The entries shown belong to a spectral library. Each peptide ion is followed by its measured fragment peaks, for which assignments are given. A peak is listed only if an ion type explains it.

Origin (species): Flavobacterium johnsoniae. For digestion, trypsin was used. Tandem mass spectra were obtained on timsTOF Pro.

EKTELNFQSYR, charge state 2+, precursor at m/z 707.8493
240.131 ... 3 <b2-H2O>
338.181 ... 6 <y2>
359.193 ... 7 <b3>
425.207 ... 5 <y3>
470.220 ... 7 <b4-H2O>
698.340 ... 3 <b6-NH3>
814.384 ... 12 <y6>
927.469 ... 10 <y7>
1056.497 ... 3 <y8>
1157.553 ... 16 <y9>
1414.699 ... 100 <prec>
P(correct): 99%